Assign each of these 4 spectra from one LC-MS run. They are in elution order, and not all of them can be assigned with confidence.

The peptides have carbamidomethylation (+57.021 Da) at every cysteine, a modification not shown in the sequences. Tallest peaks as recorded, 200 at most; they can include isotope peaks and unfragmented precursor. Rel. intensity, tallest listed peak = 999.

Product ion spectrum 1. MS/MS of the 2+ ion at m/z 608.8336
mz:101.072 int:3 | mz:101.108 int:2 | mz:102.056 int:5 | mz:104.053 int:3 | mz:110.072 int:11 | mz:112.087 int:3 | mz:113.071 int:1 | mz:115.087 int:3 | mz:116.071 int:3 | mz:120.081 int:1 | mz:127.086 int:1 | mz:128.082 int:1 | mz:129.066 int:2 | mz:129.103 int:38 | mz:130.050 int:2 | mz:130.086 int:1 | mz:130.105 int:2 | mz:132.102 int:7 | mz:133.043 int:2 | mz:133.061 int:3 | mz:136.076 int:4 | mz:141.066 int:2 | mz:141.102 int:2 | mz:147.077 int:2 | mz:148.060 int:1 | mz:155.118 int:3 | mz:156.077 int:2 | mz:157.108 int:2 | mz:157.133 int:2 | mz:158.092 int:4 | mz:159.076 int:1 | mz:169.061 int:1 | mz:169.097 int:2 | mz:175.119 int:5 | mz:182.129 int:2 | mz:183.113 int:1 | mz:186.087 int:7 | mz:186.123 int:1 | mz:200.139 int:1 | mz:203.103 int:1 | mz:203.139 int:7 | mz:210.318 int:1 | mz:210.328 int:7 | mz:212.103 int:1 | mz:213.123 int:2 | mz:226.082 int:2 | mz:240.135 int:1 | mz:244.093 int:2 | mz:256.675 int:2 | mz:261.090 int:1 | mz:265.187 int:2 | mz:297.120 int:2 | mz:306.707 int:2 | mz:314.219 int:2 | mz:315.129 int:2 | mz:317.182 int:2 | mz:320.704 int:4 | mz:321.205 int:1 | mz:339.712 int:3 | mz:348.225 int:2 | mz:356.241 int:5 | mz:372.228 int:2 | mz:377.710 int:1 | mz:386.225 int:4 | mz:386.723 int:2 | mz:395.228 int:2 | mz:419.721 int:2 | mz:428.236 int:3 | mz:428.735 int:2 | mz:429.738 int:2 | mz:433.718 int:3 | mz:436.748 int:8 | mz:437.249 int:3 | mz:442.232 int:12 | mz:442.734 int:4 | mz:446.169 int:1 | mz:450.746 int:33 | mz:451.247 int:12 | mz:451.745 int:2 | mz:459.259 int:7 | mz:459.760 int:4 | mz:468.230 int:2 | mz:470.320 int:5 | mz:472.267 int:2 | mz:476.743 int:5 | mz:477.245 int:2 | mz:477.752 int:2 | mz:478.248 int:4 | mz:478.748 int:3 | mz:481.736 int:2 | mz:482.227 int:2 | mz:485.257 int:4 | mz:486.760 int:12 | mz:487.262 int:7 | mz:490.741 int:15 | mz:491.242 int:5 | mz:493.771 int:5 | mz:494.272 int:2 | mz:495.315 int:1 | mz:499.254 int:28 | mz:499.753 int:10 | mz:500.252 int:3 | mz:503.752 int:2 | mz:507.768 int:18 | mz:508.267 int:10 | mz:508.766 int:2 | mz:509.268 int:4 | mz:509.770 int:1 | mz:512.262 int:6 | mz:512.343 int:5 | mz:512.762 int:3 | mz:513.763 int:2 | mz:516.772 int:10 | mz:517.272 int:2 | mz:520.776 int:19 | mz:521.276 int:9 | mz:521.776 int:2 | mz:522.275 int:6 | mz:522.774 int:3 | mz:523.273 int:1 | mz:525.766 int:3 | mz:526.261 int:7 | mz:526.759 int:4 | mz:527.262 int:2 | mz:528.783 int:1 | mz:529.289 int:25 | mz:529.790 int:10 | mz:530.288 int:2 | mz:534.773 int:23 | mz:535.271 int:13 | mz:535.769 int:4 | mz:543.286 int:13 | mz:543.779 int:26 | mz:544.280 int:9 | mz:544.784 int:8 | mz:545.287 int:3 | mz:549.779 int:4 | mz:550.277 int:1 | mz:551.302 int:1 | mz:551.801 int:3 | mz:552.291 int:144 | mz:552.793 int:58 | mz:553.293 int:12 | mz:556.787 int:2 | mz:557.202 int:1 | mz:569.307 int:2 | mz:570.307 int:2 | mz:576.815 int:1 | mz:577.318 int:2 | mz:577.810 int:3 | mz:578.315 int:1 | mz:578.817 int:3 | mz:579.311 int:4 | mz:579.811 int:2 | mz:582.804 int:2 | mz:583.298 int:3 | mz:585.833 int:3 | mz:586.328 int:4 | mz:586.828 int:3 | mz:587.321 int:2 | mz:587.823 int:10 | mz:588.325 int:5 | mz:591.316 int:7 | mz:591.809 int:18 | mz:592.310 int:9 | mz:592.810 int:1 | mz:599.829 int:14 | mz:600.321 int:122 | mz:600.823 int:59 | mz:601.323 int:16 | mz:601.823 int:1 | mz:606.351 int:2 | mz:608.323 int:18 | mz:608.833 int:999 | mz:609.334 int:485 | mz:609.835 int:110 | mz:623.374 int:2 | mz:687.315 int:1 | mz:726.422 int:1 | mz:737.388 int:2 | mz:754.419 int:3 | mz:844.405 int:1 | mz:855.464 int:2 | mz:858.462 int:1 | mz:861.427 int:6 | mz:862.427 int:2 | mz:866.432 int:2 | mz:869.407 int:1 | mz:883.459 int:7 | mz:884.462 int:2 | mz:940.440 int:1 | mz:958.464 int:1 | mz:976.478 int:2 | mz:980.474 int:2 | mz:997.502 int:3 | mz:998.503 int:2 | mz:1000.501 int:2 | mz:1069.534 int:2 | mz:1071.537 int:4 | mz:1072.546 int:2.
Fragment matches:
- Imm-Q, 101.072
- a1, 101.108
- Imm-E, 102.056
- Imm-M, 104.053
- Imm-R-NH3, 112.087
- y1, 132.102
- b2-H2O, 182.129
- b2-NH3, 183.113
- b2, 200.139
- y2, 203.139
- int ENA-H2O, 297.120
- int ENA, 315.129
- y3, 317.182
- b5(2+), 320.704
- b5(2+) M+1, 321.205
- b3, 356.241
- b6-NH3(2+), 377.710
- b6(2+), 386.225
- b6(2+) M+1, 386.723
- b7-NH3(2+), 442.232
- b7-NH3(2+) M+1, 442.734
- int MENA, 446.169
- b7(2+), 450.746
- b7(2+) M+1, 451.247
- b7(2+) M+2, 451.745
- b4-NH3, 495.315
- b8-NH3(2+), 499.254
- b8-NH3(2+) M+1, 499.753
- b8-NH3(2+) M+2, 500.252
- b8(2+), 507.768
- b8(2+) M+1, 508.267
- b8(2+) M+2, 508.766
- b4, 512.343
- b9-NH3(2+), 534.773
- b9-NH3(2+) M+1, 535.271
- b9-NH3(2+) M+2, 535.769
- b9(2+), 543.286
- precursor-H2O(2+), 599.829
- precursor-NH3(2+), 600.321
- precursor-NH3(2+) M+1, 600.823
- precursor-NH3(2+) M+2, 601.323
- precursor-NH3(2+) M+3, 601.823
- precursor(2+), 608.833
- precursor(2+) M+1, 609.334
- precursor(2+) M+2, 609.835
- b5-NH3, 623.374
- y6-H2O, 687.315
- b6-NH3, 754.419
- y7-NH3, 844.405
- y7, 861.427
- y7 M+1, 862.427
- b7-NH3, 883.459
- b7-NH3 M+1, 884.462
- b8-NH3, 997.502
- b8-NH3 M+1, 998.503
- y8-NH3, 1000.501
- y9-NH3, 1071.537
- y9-NH3 M+1, 1072.546
Shortlist:
- KARRQMENAL (98%)

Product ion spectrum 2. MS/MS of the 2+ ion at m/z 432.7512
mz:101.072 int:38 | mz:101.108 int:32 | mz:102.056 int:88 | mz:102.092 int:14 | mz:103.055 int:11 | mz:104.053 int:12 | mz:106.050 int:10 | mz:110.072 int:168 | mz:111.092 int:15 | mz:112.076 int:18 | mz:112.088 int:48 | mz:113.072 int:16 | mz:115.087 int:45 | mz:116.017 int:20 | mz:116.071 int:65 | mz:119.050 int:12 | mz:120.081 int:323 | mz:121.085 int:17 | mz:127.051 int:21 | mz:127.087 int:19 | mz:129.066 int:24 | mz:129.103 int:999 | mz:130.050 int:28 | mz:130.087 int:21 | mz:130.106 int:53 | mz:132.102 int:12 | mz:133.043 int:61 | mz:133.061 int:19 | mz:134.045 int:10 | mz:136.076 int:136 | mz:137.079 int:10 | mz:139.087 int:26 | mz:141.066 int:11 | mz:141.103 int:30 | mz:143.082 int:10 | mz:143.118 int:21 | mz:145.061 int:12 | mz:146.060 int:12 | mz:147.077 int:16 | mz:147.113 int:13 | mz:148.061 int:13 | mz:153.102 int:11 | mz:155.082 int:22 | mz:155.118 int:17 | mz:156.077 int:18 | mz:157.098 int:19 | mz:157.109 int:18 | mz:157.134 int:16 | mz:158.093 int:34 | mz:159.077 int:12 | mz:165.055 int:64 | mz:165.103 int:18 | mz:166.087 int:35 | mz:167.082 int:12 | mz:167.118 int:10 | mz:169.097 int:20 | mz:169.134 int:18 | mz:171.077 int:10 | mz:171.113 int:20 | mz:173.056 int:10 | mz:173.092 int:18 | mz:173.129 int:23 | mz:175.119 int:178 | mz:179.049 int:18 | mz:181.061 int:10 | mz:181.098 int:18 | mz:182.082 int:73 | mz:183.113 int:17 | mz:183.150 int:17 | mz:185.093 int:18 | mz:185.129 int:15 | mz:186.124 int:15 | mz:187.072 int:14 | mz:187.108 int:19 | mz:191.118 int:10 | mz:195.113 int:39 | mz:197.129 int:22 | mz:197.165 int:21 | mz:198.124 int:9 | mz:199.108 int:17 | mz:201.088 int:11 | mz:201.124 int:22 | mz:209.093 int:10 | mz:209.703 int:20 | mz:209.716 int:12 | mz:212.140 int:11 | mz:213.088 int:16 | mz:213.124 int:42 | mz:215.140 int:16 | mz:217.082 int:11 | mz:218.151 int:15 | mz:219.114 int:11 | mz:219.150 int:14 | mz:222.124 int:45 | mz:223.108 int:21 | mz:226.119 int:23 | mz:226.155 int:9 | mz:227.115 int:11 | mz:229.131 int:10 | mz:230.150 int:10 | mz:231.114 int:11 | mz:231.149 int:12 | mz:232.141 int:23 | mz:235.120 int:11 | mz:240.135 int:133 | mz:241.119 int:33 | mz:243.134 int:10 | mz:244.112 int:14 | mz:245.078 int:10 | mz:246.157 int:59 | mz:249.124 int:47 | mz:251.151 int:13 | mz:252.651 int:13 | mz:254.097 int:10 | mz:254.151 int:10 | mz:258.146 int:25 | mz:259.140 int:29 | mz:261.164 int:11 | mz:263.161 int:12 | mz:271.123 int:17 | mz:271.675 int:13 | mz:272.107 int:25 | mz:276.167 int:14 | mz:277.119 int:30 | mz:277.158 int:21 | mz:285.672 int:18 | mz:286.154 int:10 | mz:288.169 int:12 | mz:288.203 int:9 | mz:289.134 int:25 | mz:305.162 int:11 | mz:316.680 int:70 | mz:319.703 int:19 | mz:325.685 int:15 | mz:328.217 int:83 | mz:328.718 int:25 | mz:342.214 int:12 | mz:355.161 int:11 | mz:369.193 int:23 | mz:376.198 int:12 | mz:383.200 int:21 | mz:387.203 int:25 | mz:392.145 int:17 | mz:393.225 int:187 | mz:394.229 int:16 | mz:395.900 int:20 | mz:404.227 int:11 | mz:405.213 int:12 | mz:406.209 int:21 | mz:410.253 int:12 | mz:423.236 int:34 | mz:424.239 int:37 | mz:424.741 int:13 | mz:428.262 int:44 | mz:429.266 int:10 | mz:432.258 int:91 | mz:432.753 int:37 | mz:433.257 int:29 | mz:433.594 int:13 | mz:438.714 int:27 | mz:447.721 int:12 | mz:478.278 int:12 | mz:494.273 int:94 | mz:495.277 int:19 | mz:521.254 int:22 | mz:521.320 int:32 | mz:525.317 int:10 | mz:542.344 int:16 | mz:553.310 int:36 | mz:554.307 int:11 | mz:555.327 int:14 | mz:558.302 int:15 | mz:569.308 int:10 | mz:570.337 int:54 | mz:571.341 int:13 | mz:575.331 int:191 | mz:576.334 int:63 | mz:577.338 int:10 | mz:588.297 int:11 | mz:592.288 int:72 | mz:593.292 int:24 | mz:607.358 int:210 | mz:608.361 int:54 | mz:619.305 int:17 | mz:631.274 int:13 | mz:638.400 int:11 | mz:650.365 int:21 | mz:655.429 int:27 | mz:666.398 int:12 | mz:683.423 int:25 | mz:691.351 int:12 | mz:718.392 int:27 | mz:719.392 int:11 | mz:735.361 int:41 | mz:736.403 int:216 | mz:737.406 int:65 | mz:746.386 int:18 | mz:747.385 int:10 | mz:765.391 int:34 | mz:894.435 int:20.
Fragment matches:
- a1, 101.108
- Imm-E, 102.056
- Imm-R-NH3, 112.088
- Imm-F, 120.081
- Imm-F M+1, 121.085
- y1-H2O, 157.109
- y1-NH3, 158.093
- y1, 175.119
- b4-NH3(2+), 213.124
- a2, 230.150
- b2-H2O, 240.135
- b2-NH3, 241.119
- b2, 258.146
- y2-NH3, 259.140
- y2, 276.167
- y3-NH3, 406.209
- y3, 423.236
- precursor-NH3(2+), 424.239
- precursor-NH3(2+) M+1, 424.741
- precursor(2+), 432.753
- precursor(2+) M+1, 433.257
- y4, 494.273
- y4 M+1, 495.277
- y5, 607.358
- y5 M+1, 608.361
- y6-H2O, 718.392
- y6-H2O M+1, 719.392
- y6, 736.403
- y6 M+1, 737.406
Shortlist:
- KELAFTR (98%)

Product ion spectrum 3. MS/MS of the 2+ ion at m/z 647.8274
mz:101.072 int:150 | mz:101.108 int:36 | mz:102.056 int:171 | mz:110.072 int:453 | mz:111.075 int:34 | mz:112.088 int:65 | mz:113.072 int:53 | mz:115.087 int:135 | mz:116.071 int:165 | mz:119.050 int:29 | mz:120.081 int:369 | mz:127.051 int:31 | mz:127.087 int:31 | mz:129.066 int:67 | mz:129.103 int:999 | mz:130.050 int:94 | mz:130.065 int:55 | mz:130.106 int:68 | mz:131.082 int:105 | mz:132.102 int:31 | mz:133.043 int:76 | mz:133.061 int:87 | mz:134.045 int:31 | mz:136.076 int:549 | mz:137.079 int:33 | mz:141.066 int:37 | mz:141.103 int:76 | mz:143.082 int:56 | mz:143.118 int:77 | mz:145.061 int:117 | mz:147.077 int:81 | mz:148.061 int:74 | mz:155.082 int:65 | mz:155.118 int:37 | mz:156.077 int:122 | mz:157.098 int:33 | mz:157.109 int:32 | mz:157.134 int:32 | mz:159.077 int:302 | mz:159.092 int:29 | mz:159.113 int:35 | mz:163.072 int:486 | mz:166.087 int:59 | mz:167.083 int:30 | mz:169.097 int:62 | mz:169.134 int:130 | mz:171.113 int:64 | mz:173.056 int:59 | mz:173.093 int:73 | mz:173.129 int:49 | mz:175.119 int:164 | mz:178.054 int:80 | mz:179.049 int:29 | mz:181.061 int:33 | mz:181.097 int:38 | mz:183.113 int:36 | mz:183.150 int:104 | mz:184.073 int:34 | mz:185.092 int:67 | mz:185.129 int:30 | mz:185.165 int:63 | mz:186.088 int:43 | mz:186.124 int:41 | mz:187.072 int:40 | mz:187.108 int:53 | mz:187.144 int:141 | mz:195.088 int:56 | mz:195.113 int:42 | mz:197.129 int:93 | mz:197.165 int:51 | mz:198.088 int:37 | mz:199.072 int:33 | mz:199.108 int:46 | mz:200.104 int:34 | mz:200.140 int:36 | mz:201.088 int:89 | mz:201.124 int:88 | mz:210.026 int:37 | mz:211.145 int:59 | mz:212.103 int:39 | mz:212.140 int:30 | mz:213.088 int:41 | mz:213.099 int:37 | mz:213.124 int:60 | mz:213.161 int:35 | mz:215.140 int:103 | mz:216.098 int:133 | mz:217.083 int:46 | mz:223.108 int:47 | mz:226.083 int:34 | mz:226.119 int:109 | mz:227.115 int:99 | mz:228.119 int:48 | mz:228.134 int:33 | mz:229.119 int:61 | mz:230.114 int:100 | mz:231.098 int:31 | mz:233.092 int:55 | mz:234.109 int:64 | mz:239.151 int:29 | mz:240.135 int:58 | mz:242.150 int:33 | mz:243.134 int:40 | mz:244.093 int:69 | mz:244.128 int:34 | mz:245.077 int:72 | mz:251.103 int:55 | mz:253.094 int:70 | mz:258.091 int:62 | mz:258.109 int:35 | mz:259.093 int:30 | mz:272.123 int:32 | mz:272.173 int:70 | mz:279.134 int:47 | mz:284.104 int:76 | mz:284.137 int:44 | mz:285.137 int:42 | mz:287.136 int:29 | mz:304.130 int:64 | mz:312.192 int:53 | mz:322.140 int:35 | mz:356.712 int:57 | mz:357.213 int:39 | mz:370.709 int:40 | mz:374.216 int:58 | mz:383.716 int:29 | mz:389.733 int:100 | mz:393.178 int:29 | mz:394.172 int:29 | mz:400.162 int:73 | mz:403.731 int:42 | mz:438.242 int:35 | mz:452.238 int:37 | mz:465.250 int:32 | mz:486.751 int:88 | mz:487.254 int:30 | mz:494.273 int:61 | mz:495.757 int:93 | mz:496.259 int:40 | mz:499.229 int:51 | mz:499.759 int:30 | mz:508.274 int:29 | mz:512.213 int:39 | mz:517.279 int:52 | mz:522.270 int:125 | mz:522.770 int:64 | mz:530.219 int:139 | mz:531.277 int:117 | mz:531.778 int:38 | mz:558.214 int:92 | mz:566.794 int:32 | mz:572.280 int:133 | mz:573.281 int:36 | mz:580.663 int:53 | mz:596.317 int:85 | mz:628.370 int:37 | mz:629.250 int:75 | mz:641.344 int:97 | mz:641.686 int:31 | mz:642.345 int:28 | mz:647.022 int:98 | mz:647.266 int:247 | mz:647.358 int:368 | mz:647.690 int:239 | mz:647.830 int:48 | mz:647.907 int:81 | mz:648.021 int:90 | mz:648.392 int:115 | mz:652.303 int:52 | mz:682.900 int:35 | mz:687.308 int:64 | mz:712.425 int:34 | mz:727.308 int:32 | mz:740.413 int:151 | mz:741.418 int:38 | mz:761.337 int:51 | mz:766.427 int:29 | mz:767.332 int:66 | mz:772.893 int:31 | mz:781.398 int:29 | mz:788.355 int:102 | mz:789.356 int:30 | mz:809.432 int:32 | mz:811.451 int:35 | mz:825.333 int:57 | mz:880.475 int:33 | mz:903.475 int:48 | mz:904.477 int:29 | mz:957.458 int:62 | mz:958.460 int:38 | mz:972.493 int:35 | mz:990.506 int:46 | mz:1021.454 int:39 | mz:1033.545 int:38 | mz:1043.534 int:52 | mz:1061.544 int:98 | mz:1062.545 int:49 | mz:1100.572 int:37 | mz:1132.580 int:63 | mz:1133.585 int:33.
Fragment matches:
- a1, 101.108
- Imm-H, 110.072
- Imm-H M+1, 111.075
- Imm-F, 120.081
- Imm-Y, 136.076
- Imm-Y M+1, 137.079
- y2-H2O, 145.061
- y2, 163.072
- int SAA-H2O, 212.103
- y3-H2O, 216.098
- int SAA, 230.114
- y3, 234.109
- y4-H2O, 287.136
- int YSA-H2O, 304.130
- int YSA, 322.140
- b6(2+), 370.709
- int YSAA, 393.178
- int DHF, 400.162
- b7(2+), 452.238
- b8-H2O(2+), 486.751
- b8-H2O(2+) M+1, 487.254
- b4, 494.273
- b8(2+), 495.757
- b8(2+) M+1, 496.259
- int DHFV, 499.229
- b9-H2O(2+), 522.270
- b9-H2O(2+) M+1, 522.770
- b9(2+), 531.277
- b9(2+) M+1, 531.778
- b10(2+), 566.794
- b5, 641.344
- b5 M+1, 642.345
- precursor(2+), 647.830
- b6, 740.413
- b6 M+1, 741.418
- b7, 903.475
- b7 M+1, 904.477
- b8-H2O, 972.493
- b8, 990.506
- a9, 1033.545
- b9-H2O, 1043.534
- b9, 1061.544
- b9 M+1, 1062.545
- b10, 1132.580
- b10 M+1, 1133.585
Shortlist:
- KIDHFVYSAASG (98%)

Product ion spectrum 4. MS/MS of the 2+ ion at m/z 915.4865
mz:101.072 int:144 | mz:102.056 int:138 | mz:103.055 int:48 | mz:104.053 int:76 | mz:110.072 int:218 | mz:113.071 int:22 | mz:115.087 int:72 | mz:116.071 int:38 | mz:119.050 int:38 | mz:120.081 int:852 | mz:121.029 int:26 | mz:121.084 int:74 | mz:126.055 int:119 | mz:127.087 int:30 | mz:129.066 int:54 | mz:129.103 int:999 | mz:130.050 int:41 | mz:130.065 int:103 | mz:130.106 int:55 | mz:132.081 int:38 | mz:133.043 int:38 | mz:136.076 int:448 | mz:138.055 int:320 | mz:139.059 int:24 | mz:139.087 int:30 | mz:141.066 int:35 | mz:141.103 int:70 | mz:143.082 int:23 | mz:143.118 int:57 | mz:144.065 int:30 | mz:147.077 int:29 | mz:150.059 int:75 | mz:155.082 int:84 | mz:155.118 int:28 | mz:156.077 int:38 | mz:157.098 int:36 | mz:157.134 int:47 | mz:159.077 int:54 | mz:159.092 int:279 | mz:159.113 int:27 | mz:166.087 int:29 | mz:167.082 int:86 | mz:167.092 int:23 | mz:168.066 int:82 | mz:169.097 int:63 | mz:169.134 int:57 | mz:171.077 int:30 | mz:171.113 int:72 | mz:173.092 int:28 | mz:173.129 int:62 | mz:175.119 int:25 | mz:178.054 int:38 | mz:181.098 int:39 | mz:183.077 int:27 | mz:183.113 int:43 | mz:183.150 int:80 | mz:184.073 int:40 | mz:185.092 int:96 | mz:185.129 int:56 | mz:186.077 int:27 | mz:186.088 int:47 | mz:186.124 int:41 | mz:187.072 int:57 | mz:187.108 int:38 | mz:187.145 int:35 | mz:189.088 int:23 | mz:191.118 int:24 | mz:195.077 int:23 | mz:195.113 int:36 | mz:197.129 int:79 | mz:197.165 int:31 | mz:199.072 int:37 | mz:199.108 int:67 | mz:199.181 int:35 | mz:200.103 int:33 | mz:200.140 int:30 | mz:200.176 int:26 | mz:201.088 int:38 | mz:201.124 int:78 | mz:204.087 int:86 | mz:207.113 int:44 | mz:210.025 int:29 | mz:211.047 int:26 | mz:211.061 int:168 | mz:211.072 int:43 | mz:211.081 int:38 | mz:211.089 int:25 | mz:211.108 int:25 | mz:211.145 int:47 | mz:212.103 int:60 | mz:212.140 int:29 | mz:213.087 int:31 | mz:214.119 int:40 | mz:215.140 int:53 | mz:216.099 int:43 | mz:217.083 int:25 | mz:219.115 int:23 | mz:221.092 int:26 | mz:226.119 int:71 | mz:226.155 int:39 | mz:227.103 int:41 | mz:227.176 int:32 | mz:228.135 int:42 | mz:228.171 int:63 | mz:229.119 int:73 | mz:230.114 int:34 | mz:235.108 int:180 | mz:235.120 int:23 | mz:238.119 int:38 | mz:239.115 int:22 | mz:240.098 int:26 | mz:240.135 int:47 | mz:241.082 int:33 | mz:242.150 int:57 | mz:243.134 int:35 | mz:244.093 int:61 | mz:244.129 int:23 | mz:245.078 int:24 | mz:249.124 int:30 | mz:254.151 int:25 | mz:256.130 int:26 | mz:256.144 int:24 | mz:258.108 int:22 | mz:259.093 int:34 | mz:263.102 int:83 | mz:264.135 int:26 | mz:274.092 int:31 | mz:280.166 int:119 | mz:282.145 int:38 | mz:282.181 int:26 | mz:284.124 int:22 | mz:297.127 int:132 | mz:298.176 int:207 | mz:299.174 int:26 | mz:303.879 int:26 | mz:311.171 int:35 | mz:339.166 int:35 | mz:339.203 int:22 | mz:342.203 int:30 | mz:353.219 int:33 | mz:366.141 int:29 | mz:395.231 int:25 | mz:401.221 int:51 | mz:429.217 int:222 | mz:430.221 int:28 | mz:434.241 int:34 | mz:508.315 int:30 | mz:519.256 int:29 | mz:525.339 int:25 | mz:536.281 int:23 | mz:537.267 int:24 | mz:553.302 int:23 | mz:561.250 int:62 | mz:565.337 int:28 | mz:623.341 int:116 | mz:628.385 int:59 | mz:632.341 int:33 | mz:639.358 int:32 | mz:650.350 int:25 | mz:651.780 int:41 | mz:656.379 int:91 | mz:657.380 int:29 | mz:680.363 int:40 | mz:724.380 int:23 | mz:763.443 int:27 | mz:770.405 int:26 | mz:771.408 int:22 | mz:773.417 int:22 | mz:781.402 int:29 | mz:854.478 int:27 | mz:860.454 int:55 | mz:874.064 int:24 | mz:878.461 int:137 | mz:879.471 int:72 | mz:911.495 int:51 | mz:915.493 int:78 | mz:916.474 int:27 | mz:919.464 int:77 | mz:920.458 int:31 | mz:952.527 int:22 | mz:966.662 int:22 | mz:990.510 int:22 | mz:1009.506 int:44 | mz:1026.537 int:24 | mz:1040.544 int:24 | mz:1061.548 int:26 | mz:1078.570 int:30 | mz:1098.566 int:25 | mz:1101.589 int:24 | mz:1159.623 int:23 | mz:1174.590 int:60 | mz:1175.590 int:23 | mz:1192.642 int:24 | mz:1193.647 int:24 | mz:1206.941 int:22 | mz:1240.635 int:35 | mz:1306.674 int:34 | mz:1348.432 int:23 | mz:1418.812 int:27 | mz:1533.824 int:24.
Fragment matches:
- Imm-M, 104.053
- Imm-F, 120.081
- Imm-F M+1, 121.084
- y1, 150.059
- a2, 200.176
- b2-NH3, 211.145
- b2, 228.171
- y2, 297.127
- b4-NH3, 395.231
- b5-NH3, 508.315
- b5, 525.339
- b11(2+), 553.302
- a6, 628.385
- b6-NH3, 639.358
- b6, 656.379
- b6 M+1, 657.380
- b8, 854.478
- b9, 911.495
- y8, 919.464
- y11, 1174.590
- y11 M+1, 1175.590
- b12, 1192.642
- b12 M+1, 1193.647
- b14, 1418.812
- b15, 1533.824
Shortlist:
- KVPSLMPTGPPSLLDFM (35%)

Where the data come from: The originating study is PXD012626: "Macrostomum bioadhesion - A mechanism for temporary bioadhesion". Source organism: Macrostomum lignano. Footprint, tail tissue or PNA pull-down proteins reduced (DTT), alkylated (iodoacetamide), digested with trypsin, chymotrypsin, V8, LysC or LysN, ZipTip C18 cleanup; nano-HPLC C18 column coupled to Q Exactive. The sample: strain: DV1; material: tail tissue; extract: deglycosylated. The protein sample was treated with Lys-N for digestion. The spectra come from Q Exactive, and fragmentation was by HCD.